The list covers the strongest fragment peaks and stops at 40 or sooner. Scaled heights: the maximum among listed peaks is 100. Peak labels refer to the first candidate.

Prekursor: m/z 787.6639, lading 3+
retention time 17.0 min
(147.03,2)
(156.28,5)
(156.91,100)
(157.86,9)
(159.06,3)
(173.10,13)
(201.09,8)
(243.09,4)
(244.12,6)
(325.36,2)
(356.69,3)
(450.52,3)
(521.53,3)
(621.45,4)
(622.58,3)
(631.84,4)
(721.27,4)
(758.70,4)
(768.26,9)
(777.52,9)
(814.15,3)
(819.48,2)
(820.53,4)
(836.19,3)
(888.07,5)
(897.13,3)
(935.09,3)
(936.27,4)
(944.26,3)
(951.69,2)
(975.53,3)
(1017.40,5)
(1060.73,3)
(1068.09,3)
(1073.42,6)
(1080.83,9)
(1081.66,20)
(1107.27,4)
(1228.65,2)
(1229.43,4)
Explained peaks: 147.03 y1 +K, 721.27 y6, 768.26 y13^2+, 944.26 y16^2+ +ESH, 1080.83 y19^2+ +SGE, 201.09 b2 +TV, 173.10 a2
Potential peptides:
- TVSGEESHCESHDLETESEQK - 0.90
PTMs: none | Calculated mass: 2359.9710 Da | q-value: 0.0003 | Protein match: Ankyrin-2 (Ank2, Q8C8R3) | Residues: 2937-2957 | Species: Mus musculus

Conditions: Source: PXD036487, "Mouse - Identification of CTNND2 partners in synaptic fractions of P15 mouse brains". Sample from Mus musculus. The peptides come from proteins digested with trypsin. Mass spectrometer Orbitrap Fusion, fragmentation HCD. Fragments were measured at unit resolution, so match them within 0.5 m/z.